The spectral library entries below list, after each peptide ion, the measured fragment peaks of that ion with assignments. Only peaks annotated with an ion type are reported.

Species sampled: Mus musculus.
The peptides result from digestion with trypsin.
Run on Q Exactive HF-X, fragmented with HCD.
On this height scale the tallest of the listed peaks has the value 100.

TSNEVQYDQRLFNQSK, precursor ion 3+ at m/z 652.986
713.855(100) "y11(2+)"
763.391(72) "y12(2+)"
705.348(67) "y11-NH3(2+)"
884.933(64) "y14(2+)"
161.092(56) "a2"
510.781(56) "y8(2+)"
649.827(47) "y10(2+)"
136.075(46) "Y immonium"
827.917(41) "y13(2+)"
244.092(40) "int. NE"
147.112(40) "y1"
189.086(39) "b2"
234.144(33) "y2"
1298.641(30) "y10"
876.416(28) "y14-NH3(2+)"
704.854(27) "y11-H2O(2+)"
928.450(26) "y15(2+)"
1020.548(25) "y8"
432.170(22) "b4"
1135.572(22) "y9"
216.097(21) "int. QS"
623.311(21) "y5"
228.134(20) "int. VQ"
476.244(19) "y4"
202.081(17) "int. SN"
226.081(17) "int. NE-H2O"
343.159(16) "int. NEV"
331.124(15) "int. SNE"
919.437(14) "y15-H2O(2+)"
1426.694(14) "y11"
171.075(13) "b2-H2O"
568.288(13) "y9(2+)"
646.989(12) "parent-H2O(3+)"
303.128(11) "b3"
502.268(11) "y8-NH3(2+)"
641.315(11) "y10-NH3(2+)"
818.905(11) "y13-H2O(2+)"
Confidence: high

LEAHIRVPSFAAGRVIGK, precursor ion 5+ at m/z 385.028
350.726(100) "y7(2+)"
502.289(89) "b9(2+)"
315.205(48) "y6(2+)"
204.134(46) "y2"
700.442(43) "y7"
629.405(39) "y6"
147.113(34) "y1"
360.710(34) "b6(2+)"
493.282(33) "b9-H2O(2+)"
490.969(26) "y14(3+)"
771.482(24) "y8"
215.139(23) "a2"
410.243(23) "b7(2+)"
186.123(19) "y2-H2O"
320.134(17) "int. EAH-H2O"
536.653(16) "y15(3+)"
338.145(16) "int. EAH"
243.134(15) "b2"
1003.555(15) "b9"
Confidence: high

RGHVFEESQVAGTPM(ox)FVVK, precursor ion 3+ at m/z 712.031
526.748(100) "b9-H2O(2+)"
965.514(99) "y9"
535.754(90) "b9(2+)"
1070.494(90) "b9"
894.473(84) "y8"
736.404(73) "y6"
428.209(72) "b7(2+)"
462.720(45) "b8-H2O(2+)"
1064.574(41) "y10"
924.425(39) "b8-H2O"
471.725(39) "b8(2+)"
855.402(38) "b7"
585.289(38) "b10(2+)"
450.254(36) "b4"
597.322(34) "b5"
363.688(32) "b6(2+)"
726.369(30) "b6"
147.113(29) "y1"
942.436(25) "b8"
672.402(23) "y6-CH4SO"
649.309(19) "b12(2+)"
491.231(19) "int. PM(ox)FV"
410.227(19) "y7-H2O(2+)"
351.189(17) "b3"
216.098(15) "int. SQ"
299.167(15) "b5(2+)"
892.464(14) "y16(2+)"
Confidence: high